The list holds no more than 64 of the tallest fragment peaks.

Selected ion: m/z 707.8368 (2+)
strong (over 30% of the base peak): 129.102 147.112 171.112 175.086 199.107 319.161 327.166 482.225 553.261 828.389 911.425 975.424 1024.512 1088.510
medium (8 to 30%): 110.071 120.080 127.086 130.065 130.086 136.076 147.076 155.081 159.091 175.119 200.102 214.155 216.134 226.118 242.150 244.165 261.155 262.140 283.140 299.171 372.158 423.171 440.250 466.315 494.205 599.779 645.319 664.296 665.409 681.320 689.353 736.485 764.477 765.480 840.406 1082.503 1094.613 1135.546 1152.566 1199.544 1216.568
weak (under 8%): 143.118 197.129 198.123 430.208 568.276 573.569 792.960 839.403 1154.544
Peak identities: 147.11 (y1 +K), 262.14 (y2 +D), 319.16 (y3 +G), 482.23 (y4 +Y), 553.26 (y5 +A), 681.32 (y6 +Q), 828.39 (y7 +F), 975.42 (y8 +M(ox)), 1088.51 (y9 +I), 1216.57 (y10 +Q), 199.11 (b2 +(+26)-TA), 327.17 (b3 +Q), 440.25 (b4 +I), 129.10 (y1-H2O), 130.09 (y1-NH3), 664.30 (y6-NH3), 911.43 (y8-CH4SO), 1024.51 (y9-CH4SO), 1152.57 (y10-CH4SO), 1199.54 (y10-NH3), 599.78 (y10-H2O^2), 171.11 (a2), 299.17 (a3), 200.10 (int AQ), 214.16 (int QI-CO), 242.15 (int QI), 423.17 (int M(ox)FQ), 494.21 (int M(ox)FQA), 120.08 (imm(F)), 136.08 (imm(Y))
Plausible peptides:
1. (+26)-TAQIM(ox)FQAYGDK 80%

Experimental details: The sample was obtained from Homo sapiens. Sample details: strain: HEK293T; material: cell lysate pulldown; extract: neutravidin affinity pulldown. The enzyme used for digestion was trypsin. Mass spectrometer used: Orbitrap Exploris 480. Multiply charged fragments may be listed at their singly charged m/z, since the data were charge-deconvoluted.